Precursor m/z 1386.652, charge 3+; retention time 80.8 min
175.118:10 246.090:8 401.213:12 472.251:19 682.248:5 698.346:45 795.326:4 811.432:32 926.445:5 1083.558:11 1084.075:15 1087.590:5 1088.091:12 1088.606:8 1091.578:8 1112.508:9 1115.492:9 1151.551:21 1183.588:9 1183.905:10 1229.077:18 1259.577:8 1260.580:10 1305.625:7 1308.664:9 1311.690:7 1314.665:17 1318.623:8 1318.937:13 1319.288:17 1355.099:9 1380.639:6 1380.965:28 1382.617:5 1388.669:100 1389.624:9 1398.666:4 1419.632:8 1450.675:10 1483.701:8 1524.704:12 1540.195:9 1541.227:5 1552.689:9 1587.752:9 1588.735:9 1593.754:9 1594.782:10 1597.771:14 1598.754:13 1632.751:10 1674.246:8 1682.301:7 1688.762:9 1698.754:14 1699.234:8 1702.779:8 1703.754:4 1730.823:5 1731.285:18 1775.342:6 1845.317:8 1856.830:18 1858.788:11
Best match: MNYSDAIVWLKEHDVKKEDGTFYEFGEDIPEAPER
Match confidence: 99%
Modifications: none
Molecular formula: C187H273N45O61S
Order taken from the database: M1-N2, Y3-A6, W9-E12, V15-D19, G20-T21, F22-E24, G26-E27, P30-E31, P33-E34
Labelled peaks: 698.346 y6; 811.432 y7; 1380.965 precursor-NH3+++; 1151.551 b19++; 472.251 y4; 1856.830 y16; 1698.754 y14; 401.213 y3; 175.118 y1; 1450.675 b12; 1260.580 y11 iso1; 1632.751 y27++; 1112.508 y10; 1587.752 b13; 1259.577 y11; 1702.779 b14; 246.090 b2; 1674.246 b28++; 1682.301 y28++; 1380.639 precursor-H2O+++; 1730.823 b29++; 682.248 b6; 926.445 y8; 795.326 b7

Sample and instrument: Taxon: Homo sapiens. Conditions of this sample: extract: whole proteome; method: triplex SILAC (light/medium/heavy), basic reversed-phase fractionation, Q Exactive; silac mix: light lenalidomide 1 uM, medium lenalidomide 10 uM, heavy DMSO; fraction: 08. The digestion used trypsin. Note that fragmentation was by HCD.